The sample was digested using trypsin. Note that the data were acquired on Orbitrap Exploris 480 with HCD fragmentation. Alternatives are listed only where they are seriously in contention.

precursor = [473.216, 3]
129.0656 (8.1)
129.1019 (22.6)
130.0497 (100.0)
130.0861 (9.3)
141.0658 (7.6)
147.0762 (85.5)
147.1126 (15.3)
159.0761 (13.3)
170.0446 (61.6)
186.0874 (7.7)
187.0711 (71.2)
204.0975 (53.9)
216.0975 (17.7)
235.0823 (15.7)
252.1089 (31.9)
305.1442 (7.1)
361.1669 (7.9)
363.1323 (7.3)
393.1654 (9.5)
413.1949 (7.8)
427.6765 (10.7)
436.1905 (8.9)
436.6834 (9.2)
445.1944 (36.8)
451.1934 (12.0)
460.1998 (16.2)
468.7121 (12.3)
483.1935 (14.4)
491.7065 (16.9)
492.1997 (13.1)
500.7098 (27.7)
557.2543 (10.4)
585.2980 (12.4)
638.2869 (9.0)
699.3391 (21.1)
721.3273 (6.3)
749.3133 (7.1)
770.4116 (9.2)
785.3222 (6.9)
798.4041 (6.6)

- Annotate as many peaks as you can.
  y1 at 147.0762 | y2 at 204.0975 | y3 at 305.1442 | b2 at 252.1089 | b5 at 638.2869 | b6 at 785.3222 | b6++ at 393.1654 | b7++ at 436.6834 | b8++ at 500.7098 | b9++ at 557.2543 | y1-H2O at 129.0656 | y1-NH3 at 130.0497 | y2-H2O at 186.0874 | y2-NH3 at 187.0711 | b2-NH3 at 235.0823 | b6-CH4SO at 721.3273 | b7-H2O++ at 427.6765 | b8-H2O++ at 491.7065 | b8-NH3++ at 492.1997 | internal TG-H2O at 141.0658 | internal TG at 159.0761 | internal SQ at 216.0975 | internal M(ox)SQ at 363.1323

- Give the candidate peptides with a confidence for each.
  NHKEEM(ox)SQLTGQ
Chance of being right: 99%